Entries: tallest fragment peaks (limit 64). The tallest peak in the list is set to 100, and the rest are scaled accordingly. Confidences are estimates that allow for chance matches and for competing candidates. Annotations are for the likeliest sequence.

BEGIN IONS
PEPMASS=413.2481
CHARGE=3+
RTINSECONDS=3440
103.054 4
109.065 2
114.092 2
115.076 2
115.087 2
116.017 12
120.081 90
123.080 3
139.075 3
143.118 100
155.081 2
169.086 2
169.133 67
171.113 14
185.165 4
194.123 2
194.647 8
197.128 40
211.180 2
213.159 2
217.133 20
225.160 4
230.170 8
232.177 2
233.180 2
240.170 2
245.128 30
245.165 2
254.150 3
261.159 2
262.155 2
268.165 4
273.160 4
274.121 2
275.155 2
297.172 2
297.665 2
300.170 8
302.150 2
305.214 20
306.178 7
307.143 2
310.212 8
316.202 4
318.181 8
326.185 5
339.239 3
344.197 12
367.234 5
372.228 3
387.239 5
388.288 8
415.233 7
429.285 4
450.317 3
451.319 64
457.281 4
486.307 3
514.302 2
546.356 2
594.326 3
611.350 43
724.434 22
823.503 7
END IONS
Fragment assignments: {"451.319": "y_1", "611.350": "y_2", "306.178": "y_2(2+)", "724.434": "y_3", "823.503": "y_4", "171.113": "b_2", "318.181": "b_3", "415.233": "b_4", "514.302": "b_5", "594.326": "y_2-17", "297.665": "y_2-17(2+)", "300.170": "b_3-18", "143.118": "a_2", "387.239": "a_4", "486.307": "a_5", "169.133": "PV-28 internal", "185.165": "VL-28 internal", "197.128": "PV internal", "213.159": "VL internal", "217.133": "FP-28 internal", "245.128": "FP internal", "261.159": "IF internal", "274.121": "LC[Carbamidomethyl] internal", "310.212": "PVL internal", "344.197": "FPV internal", "457.281": "IFPV internal", "120.081": "imm. F", "305.214": "cleaved tag"}
Top hit: GIFPVLC[Carbamidomethyl]K[TMTpro] [0.99]
Mods: carbamidomethylation on C7 and a TMTpro tag on K8
Formula: C52[13C]7H97N11[15N]2O13S
Calculated mass: 1236.7225 Da
Precursor mass error: -0.0 ppm
Matched intensity: 83%
Observed mass: 1236.722 Da

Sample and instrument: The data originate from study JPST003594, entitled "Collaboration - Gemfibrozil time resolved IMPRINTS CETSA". The sample was prepared from Homo sapiens. Experimental condition: strain: PC3; fraction: 17. Proteins were proteolysed with trypsin. MS2 spectra: HCD, acquired on Q Exactive.